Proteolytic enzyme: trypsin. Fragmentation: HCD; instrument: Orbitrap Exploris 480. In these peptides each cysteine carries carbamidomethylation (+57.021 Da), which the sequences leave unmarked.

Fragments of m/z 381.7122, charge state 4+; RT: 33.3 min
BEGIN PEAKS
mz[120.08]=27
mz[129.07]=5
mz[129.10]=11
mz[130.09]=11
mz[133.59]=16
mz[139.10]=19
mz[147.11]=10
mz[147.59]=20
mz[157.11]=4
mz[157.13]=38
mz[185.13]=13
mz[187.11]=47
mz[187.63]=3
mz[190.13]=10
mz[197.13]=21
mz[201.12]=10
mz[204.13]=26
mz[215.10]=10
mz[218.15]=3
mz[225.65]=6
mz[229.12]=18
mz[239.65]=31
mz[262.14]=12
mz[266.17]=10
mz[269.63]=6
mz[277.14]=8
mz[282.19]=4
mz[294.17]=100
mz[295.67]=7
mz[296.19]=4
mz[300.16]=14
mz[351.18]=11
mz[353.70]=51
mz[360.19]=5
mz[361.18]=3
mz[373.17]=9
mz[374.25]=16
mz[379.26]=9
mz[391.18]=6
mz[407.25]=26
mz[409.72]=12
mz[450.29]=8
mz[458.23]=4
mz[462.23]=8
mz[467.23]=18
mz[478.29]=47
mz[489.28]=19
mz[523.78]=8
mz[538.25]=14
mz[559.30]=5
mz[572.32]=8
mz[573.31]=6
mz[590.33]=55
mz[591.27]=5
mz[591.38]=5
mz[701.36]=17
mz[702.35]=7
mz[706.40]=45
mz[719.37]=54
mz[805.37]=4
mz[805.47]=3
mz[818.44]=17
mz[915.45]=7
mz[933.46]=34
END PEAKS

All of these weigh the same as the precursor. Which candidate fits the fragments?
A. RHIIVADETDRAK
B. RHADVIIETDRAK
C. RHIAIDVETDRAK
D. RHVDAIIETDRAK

The peptide is RHIAIDVETDRAK (C). b and y ions matched in the spectrum: 15 for A, 12 for B, 25 for C and 12 for D.

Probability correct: 99%
Fragment annotation: y1 147.11, y2 218.15, y3 374.25, y3^2+ 187.63, y4 489.28, y5 590.33, y5^2+ 295.67, y6 719.37, y6^2+ 360.19, y7 818.44, y7^2+ 409.72, y8 933.46, y8^2+ 467.23, y9^2+ 523.78, y10^2+ 559.30, b2 294.17, b2^2+ 147.59, b3 407.25, b3^2+ 204.13, b4 478.29, b4^2+ 239.65, b5^2+ 296.19, b6 706.40, b6^2+ 353.70, b7 805.47, y1-H2O 129.10, y1-NH3 130.09, y2-NH3 201.12, y5-H2O 572.32, y6-H2O 701.36, y6-H2O^2+ 351.18, y8-H2O 915.45, y8-H2O^2+ 458.23, b2-NH3 277.14, a2 266.17, a3 379.26, a4 450.29, internal IA-CO 157.13, internal IA 185.13, internal DV-CO 187.11, internal DV 215.10, internal ID 229.12, internal AID 300.16